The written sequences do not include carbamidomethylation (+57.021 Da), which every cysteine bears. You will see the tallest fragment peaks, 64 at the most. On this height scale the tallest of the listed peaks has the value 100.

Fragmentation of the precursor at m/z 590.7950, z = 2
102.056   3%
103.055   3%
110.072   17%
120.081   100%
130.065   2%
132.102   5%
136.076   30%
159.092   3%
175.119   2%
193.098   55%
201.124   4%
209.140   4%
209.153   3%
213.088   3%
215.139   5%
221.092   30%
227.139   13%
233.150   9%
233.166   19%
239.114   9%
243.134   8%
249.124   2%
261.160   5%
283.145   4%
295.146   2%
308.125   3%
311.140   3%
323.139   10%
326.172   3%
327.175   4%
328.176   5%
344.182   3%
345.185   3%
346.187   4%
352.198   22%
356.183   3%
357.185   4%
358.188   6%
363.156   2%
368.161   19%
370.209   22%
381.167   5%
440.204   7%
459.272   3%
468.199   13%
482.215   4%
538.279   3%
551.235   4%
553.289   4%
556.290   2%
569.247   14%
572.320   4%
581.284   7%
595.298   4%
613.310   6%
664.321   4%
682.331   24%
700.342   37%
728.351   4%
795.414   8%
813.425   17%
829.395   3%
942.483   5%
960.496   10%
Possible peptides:
* GYFLSGWHTI (high, 99%)
Mass error: +3.5 ppm
Share of listed intensity explained: 77%
Bonds covered: 8 of 9
Source protein: Ficolin-1 (FCN1, O00602)
Taxon: Homo sapiens
Observed mass: 1179.575 Da
Fragment ions: 132.102 = y1, 233.150 = y2, 370.209 = y3, 556.290 = y4, 613.310 = y5, 700.342 = y6, 813.425 = y7, 960.496 = y8, 221.092 = b2, 368.161 = b3, 215.139 = y2-H2O, 352.198 = y3-H2O, 538.279 = y4-H2O, 595.298 = y5-H2O, 682.331 = y6-H2O, 795.414 = y7-H2O, 942.483 = y8-H2O, 193.098 = a2, 201.124 = internal LS, 233.166 = internal FL-CO, 239.114 = internal HT, 261.160 = internal FL, 283.145 = internal YF-CO, 311.140 = internal YF, 381.167 = internal GWH, 468.199 = internal SGWH, 482.215 = internal GWHT, 110.072 = Imm-H, 120.081 = Imm-F, 136.076 = Imm-Y, 159.092 = Imm-W

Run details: The biological source of the sample is Homo sapiens. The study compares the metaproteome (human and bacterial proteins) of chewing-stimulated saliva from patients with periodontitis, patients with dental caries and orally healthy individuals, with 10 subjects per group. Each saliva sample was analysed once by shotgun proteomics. Recorded for this sample: material: stimulated saliva; extract: LysC and trypsin digest; method: nano-LC C18 reversed phase, Q Exactive HF, top12 DDA HCD. MS/MS fragmentation: HCD.